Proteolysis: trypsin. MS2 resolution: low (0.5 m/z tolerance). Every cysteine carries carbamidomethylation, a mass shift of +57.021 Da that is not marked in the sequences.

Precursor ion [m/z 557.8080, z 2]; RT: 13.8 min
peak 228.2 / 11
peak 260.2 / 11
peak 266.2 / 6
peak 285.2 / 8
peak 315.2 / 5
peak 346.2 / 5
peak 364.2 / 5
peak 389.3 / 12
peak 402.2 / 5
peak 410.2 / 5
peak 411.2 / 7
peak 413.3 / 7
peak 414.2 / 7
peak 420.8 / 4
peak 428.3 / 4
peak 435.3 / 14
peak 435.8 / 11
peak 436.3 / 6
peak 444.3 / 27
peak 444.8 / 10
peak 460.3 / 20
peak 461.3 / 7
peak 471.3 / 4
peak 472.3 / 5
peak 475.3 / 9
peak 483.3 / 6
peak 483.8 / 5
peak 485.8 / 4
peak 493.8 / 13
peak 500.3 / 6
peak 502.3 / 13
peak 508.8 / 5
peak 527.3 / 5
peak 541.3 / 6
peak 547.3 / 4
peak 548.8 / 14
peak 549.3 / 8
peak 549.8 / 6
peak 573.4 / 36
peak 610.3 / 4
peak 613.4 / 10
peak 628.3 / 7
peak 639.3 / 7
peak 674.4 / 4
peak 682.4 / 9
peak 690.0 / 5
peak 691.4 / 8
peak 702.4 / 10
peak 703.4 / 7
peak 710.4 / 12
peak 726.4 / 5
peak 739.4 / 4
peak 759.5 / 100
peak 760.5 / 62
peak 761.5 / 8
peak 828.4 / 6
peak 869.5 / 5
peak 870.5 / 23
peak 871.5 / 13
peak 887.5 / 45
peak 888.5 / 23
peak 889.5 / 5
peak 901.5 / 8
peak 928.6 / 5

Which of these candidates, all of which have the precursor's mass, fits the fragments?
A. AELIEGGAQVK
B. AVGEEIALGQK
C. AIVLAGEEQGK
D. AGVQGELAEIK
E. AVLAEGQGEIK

Answer: D
The b and y ions that match come to 4 for A, 7 for B, 1 for C, 12 for D and 6 for E.

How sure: very high, 99%
Explained peaks: 260.2 is y2+ | 389.3 is y3+ | 460.3 is y4+ | 573.4 is y5+ | 702.4 is y6+ | 759.5 is y7+ | 887.5 is y8+ | 444.3 is y8++ | 493.8 is y9++ | 228.2 is b3+ | 413.3 is b5+ | 726.4 is b8+ | 869.5 is y8-H2O+ | 870.5 is y8-NH3+ | 435.3 is y8-H2O++ | 548.8 is precursor-H2O++ | 461.3 is y4+ isotope | 760.5 is y7+ isotope | 871.5 is y8-NH3+ isotope | 888.5 is y8+ isotope